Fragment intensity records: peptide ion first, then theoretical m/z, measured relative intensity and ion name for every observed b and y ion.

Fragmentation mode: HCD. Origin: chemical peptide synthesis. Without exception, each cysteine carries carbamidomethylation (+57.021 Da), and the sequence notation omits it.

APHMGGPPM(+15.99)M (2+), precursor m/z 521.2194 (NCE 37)
MZ:150.058; intensity:276; annotation:y1
MZ:169.097; intensity:79; annotation:b2
MZ:297.094; intensity:233; annotation:y2
MZ:306.156; intensity:214; annotation:b3
MZ:324.650; intensity:1000; annotation:b7++
MZ:373.176; intensity:413; annotation:b8++
MZ:394.146; intensity:335; annotation:y3
MZ:437.197; intensity:45; annotation:b4
MZ:491.199; intensity:107; annotation:y4
MZ:494.218; intensity:57; annotation:b5
MZ:551.240; intensity:846; annotation:b6
MZ:648.292; intensity:518; annotation:b7
MZ:745.345; intensity:39; annotation:b8
MZ:892.380; intensity:39; annotation:b9

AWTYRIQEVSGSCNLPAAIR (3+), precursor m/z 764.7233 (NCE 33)
MZ:175.119; intensity:205; annotation:y1
MZ:258.124; intensity:178; annotation:b2
MZ:264.169; intensity:89; annotation:y5++
MZ:288.203; intensity:74; annotation:y2
MZ:430.277; intensity:62; annotation:y4
MZ:527.330; intensity:1000; annotation:y5
MZ:640.414; intensity:136; annotation:y6
MZ:678.336; intensity:84; annotation:b5
MZ:754.457; intensity:175; annotation:y7
MZ:791.420; intensity:161; annotation:b6
MZ:914.488; intensity:146; annotation:y8
MZ:919.478; intensity:74; annotation:b7
MZ:967.499; intensity:64; annotation:y17++
MZ:1001.520; intensity:96; annotation:y9
MZ:1018.023; intensity:209; annotation:y18++
MZ:1048.521; intensity:302; annotation:b8
MZ:1058.541; intensity:167; annotation:y10
MZ:1059.526; intensity:93; annotation:b19++
MZ:1145.573; intensity:213; annotation:y11
MZ:1147.589; intensity:168; annotation:b9
MZ:1234.621; intensity:65; annotation:b10
MZ:1244.642; intensity:43; annotation:y12
MZ:1291.643; intensity:63; annotation:b11

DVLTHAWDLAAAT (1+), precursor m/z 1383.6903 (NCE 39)
MZ:215.103; intensity:1000; annotation:b2
MZ:328.187; intensity:675; annotation:b3
MZ:429.234; intensity:522; annotation:b4
MZ:566.293; intensity:664; annotation:b5
MZ:637.330; intensity:872; annotation:b6
MZ:938.437; intensity:364; annotation:b8

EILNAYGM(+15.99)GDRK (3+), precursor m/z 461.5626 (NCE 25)
MZ:147.113; intensity:42; annotation:y1
MZ:243.134; intensity:71; annotation:b2
MZ:303.214; intensity:60; annotation:y2
MZ:340.163; intensity:87; annotation:y6++
MZ:421.695; intensity:193; annotation:y7++
MZ:457.213; intensity:526; annotation:y8++
MZ:475.262; intensity:36; annotation:y4
MZ:514.235; intensity:1000; annotation:y9++
MZ:541.298; intensity:22; annotation:b5
MZ:570.777; intensity:750; annotation:y10++
MZ:627.319; intensity:44; annotation:y11++
MZ:679.319; intensity:92; annotation:y6
MZ:842.383; intensity:63; annotation:y7